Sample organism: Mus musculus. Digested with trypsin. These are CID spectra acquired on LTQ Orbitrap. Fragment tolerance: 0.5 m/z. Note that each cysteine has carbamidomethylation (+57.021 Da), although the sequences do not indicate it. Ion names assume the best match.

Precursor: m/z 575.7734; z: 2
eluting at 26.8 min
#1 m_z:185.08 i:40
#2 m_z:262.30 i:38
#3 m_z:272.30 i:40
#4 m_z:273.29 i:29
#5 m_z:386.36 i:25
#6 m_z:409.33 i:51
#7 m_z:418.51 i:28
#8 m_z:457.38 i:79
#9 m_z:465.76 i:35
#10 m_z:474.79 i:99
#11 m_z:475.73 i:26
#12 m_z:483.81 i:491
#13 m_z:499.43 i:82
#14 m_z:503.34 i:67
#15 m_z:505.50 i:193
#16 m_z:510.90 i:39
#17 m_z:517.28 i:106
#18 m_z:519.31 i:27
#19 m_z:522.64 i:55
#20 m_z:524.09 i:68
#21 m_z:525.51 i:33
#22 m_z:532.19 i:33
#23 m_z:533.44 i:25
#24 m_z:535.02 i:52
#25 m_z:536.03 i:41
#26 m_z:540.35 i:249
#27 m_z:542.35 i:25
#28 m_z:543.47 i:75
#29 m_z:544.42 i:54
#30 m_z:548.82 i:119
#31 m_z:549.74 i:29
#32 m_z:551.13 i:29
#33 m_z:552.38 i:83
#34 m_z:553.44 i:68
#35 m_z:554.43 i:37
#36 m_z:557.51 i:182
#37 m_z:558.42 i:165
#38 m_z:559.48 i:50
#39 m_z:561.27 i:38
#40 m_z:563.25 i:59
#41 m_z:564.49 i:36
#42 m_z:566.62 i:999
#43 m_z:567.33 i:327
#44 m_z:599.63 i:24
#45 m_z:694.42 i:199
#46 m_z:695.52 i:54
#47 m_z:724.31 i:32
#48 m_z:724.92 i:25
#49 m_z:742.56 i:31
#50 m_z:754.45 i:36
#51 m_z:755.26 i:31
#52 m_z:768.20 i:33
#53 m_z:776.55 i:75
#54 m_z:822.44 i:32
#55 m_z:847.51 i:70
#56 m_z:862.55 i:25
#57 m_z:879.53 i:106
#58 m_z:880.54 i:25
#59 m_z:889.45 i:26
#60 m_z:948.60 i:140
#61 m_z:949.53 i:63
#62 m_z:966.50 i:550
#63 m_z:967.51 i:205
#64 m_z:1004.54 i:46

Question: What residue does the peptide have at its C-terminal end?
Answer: Lysine (K)

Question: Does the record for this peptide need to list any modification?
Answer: Yes. Modification(s): oxidation on M9.

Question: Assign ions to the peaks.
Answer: 262.30 is y2; 409.33 is y3; 694.42 is y6; 822.44 is y7; 879.53 is y8; 966.50 is y9; 483.81 is y9^2; 540.35 is y10^2; 272.30 is b3; 457.38 is b5; 742.56 is b8; 889.45 is b9; 1004.54 is b10; 563.25 is y5-H2O; 862.55 is y8-NH3; 948.60 is y9-H2O; 474.79 is y9-H2O^2; 552.38 is b6-H2O; 566.62 is parent-H2O^2; 695.52 is y6+i; 880.54 is y8+i; 967.51 is y9+i

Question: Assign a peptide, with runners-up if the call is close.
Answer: AISGQLGDM(ox)DK
Estimated confidence: 99%

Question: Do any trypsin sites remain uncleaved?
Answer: No, none.